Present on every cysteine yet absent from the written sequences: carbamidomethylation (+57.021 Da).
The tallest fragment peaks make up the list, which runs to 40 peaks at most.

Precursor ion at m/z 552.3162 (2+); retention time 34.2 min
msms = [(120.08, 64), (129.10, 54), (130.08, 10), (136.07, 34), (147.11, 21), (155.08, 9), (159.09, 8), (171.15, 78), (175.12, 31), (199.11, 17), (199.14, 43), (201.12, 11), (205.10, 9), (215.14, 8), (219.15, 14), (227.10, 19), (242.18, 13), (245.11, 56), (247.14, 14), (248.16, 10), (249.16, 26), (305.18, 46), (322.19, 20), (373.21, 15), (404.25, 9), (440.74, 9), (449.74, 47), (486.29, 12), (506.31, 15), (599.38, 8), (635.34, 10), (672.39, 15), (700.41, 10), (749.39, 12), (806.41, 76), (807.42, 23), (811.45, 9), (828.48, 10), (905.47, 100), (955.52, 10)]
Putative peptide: VVVGNEALFR
Reliability: 0.50
Could also be: VVVGNEAIFR, 0.50
Mass alone cannot separate the I and L versions.
Measured neutral mass: 1102.618 Da
Marked peaks for the leading candidate: 905.47 [y8], 171.15 [a2], 806.41 [y7], 120.08 [Imm-F], 199.14 [b2], 175.12 [y1], 322.19 [y2], 506.31 [y4], 749.39 [y6], 635.34 [y5]

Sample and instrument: The protease here was trypsin. MS instrument: Orbitrap Exploris 480 | fragmentation: HCD.